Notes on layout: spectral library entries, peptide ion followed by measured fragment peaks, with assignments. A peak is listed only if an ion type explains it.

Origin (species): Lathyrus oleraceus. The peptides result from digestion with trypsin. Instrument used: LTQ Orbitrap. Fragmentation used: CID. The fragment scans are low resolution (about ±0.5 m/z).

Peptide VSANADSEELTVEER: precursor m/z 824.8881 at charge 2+
	304.21: 29 y2
	344.25: 3 a4
	372.15: 6 b4
	415.15: 13 y3-H2O or a5
	425.25: 5 b5-H2O
	426.19: 5 b5-NH3
	433.24: 92 y3
	434.23: 12 y3 isotope
	443.22: 8 b5
	532.27: 55 y4
	533.39: 10 y4 isotope
	540.29: 3 b6-H2O
	541.21: 8 b6-NH3
	558.22: 12 b6
	615.25: 3 y5-H2O
	628.28: 5 b7-NH3
	633.35: 100 y5
	634.38: 21 y5 isotope
	645.20: 3 b7
	723.04: 15 y13-H2O 2+
	728.29: 3 y6-H2O
	731.99: 18 y13 2+
	746.39: 45 y6
	747.37: 11 y6 isotope
	756.26: 4 b8-H2O
	757.25: 5 b8-NH3
	758.43: 3 b8-NH3 isotope
	774.28: 9 b8
	857.41: 5 y7-H2O
	875.43: 48 y7
	876.47: 15 y7 isotope
	885.41: 5 b9-H2O
	886.34: 6 b9-NH3
	903.30: 10 b9
	986.47: 4 y8-H2O
	999.36: 14 b10-NH3
	1000.39: 6 b10-NH3 isotope
	1004.44: 29 y8
	1005.47: 10 y8 isotope
	1016.40: 20 b10
	1017.37: 8 b10 isotope
	1073.51: 6 y9-H2O
	1091.50: 59 y9
	1092.54: 20 y9 isotope
	1117.36: 9 b11
	1118.42: 4 b11 isotope
	1206.50: 70 y10
	1207.51: 31 y10 isotope
	1216.41: 18 b12
	1217.58: 10 b12 isotope
	1259.54: 5 y11-H2O
	1277.54: 25 y11
	1278.51: 10 y11 isotope
	1327.51: 6 b13-H2O
	1328.44: 4 b13-H2O isotope
	1391.51: 10 y12
	1392.64: 6 y12 isotope
	1474.57: 4 b14
	1475.53: 3 b14 isotope
Reliability: 0.99

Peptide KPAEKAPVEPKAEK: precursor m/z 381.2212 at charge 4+
	147.11: 3 y1
	226.17: 4 b2
	277.79: 25 b5 2+
	286.76: 99 y5 2+
	300.07: 30 y8 3+
	323.70: 51 y9 3+
	347.27: 3 y3
	400.96: 6 y7 2+
	449.44: 63 y8 2+
	458.30: 5 y4-NH3
	465.52: 100 y13 3+
	467.24: 32 b9-H2O 2+ or b9-NH3 2+
	475.91: 30 b9 2+
	484.95: 14 y9 2+
	537.23: 13 b5-NH3
	538.25: 4 b5-NH3 isotope
	554.28: 9 b5
	572.30: 3 y5
	625.27: 2 b6
	701.31: 3 y6
Reliability: 0.99

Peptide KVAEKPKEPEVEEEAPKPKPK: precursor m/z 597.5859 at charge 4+
	469.35: 6 y4
	487.60: 21 y13-H2O 3+ or y13-NH3 3+
	580.37: 24 y5-NH3
	581.46: 9 y5-NH3 isotope
	694.55: 9 y6
	695.55: 5 y6 isotope
	721.11: 60 y19 3+
	730.64: 19 y13-H2O 2+
	739.78: 31 y13 2+
	753.89: 100 y20 3+
Reliability: 0.99